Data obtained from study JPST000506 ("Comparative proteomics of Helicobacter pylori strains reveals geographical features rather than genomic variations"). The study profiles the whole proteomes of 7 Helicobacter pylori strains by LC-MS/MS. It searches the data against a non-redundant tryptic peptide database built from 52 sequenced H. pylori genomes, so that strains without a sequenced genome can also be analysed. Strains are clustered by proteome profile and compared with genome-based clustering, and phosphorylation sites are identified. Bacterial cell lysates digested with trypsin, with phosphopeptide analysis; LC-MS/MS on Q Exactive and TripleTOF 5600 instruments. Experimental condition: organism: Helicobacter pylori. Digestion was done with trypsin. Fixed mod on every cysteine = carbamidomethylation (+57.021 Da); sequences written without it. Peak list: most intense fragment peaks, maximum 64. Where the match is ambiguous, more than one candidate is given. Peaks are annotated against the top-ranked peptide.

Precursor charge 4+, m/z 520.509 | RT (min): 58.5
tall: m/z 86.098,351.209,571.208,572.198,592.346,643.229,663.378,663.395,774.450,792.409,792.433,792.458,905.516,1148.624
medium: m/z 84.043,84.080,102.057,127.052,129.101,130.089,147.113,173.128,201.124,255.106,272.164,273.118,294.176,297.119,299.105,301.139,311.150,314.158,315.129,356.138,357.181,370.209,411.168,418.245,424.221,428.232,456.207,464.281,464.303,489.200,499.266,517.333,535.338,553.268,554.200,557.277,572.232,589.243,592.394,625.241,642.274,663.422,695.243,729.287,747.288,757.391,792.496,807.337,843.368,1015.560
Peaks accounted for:
| m/z | ion |
|---|---|
| 147.113 | y1 |
| 294.176 | y2 |
| 351.209 | y3 |
| 464.281 | y4 |
| 592.346 | y6 |
| 663.378 | y7 |
| 792.433 | y8 |
| 905.516 | y9 |
| 273.118 | b3 |
| 747.288 | b8 |
| 129.101 | y1-H2O |
| 130.089 | y1-NH3 |
| 1015.560 | y10-H2O |
| 255.106 | b3-H2O |
| 571.208 | b6-H2O |
| 572.198 | b6-NH3 |
| 643.229 | b7-NH3 |
| 729.287 | b8-H2O |
| 173.128 | internal-SL-CO |
| 201.124 | internal-SL |
| 315.129 | internal-ADQ |
| 84.043 | Imm-E-H2O |
| 84.080 | Imm-K-NH3 |
| 86.098 | Imm-L/I |
Rank 1: GNTSNDASLADQIEAGAIGFK (almost certain)
Molecular formula: C87H139N25O34
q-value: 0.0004
Protein match: Urease subunit beta (ureB, A0A086RWB6)
Organism: Helicobacter pylori
Measured neutral mass: 2078.007 Da